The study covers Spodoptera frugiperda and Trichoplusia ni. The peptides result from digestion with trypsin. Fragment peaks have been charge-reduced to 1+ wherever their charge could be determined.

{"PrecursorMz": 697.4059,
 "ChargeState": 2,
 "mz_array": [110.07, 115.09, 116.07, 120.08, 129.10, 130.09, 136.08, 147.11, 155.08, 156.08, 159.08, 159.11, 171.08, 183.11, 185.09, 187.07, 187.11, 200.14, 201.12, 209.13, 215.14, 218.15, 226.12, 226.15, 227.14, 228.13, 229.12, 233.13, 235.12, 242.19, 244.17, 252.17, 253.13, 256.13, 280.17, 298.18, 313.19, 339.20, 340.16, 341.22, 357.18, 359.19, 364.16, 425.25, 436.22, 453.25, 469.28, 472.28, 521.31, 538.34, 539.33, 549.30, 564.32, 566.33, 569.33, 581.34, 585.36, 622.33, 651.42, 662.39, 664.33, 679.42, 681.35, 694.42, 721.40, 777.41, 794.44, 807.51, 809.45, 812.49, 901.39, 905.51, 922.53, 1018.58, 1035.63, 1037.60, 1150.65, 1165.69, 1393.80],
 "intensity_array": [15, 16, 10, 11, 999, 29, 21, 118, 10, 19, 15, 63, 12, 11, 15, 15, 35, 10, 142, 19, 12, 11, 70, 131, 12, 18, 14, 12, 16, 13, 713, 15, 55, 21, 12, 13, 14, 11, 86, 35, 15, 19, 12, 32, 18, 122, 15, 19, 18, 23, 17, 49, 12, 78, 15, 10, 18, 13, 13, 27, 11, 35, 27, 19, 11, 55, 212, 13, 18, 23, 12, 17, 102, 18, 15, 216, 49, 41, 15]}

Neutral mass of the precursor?
1392.797 Da; that is (m/z − 1.00728) times 2.

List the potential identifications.
DIKPQNLLLDPK [99%]

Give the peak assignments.
147.11 = y_1 +K, 244.17 = y_2 +P, 359.19 = y_3 +D, 472.28 = y_4 +L, 585.36 = y_5 +L, 812.49 = y_7 +NL, 1037.60 = y_9 +PQ, 1165.69 = y_10 +K, 229.12 = b_2 +DI, 809.45 = b_7, 922.53 = b_8 +L, 1035.63 = b_9 +L, 1150.65 = b_10 +D, 129.10 = y_1-H2O, 130.09 = y_1-NH3, 226.15 = y_2-H2O, 227.14 = y_2-NH3, 341.22 = y_6-NH3 2+, 339.20 = b_3-H2O, 564.32 = b_5-H2O, 905.51 = b_8-NH3, 201.12 = a_2, 1393.80 = precursor, 340.16 = int PQN, 453.25 = int PQNL, 469.28 = int QNLL, 566.33 = int PQNLL

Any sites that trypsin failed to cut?
No missed sites.